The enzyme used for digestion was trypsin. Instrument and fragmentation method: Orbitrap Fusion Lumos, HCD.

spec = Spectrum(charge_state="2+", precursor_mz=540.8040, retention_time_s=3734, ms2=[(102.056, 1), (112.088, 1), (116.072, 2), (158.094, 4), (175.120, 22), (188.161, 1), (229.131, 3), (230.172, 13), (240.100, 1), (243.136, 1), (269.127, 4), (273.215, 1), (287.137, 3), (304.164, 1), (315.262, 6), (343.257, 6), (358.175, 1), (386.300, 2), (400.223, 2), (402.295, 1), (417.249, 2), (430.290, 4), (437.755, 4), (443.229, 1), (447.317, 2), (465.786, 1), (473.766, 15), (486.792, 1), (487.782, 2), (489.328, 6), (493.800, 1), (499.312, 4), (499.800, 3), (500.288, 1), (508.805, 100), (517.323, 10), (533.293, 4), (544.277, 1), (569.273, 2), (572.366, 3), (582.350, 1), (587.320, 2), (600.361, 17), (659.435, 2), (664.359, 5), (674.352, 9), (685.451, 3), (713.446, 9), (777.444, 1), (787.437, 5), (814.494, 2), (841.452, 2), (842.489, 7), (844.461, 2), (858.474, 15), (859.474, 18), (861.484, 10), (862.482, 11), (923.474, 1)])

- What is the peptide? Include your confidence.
  1. [+229.1629]-LSSM[+15.9949]LER (confidence 99%)

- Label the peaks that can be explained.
  175.120 (y(1)), 304.164 (y(2)), 417.249 (y(3)), 343.257 (b(1)), 430.290 (b(2)), 517.323 (b(3)), 664.359 (b(4)), 777.444 (b(5)), 158.094 (y(1)-NH3), 287.137 (y(2)-NH3), 400.223 (y(3)-NH3), 500.288 (y(4)-CH4SO), 587.320 (y(5)-CH4SO), 674.352 (y(6)-CH4SO), 499.312 (b(3)-H2O), 600.361 (b(4)-CH4SO), 713.446 (b(5)-CH4SO), 842.489 (b(6)-CH4SO), 315.262 (a(1)), 402.295 (a(2)), 489.328 (a(3)), 508.805 (precursor-CH4SO 2+), 102.056 (E immonium), 112.088 (R-NH3 immonium), 230.172 (tag ion)

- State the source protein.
  Protein translocase subunit SecA (secA, Q24MT3), residues 444 to 450.

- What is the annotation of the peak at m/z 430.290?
  m/z 430.290 is b(2): the first 2 residues (LS), charge 1+.

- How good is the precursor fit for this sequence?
  From the calculated m/z, 540.7997, an error of +8.0 ppm follows.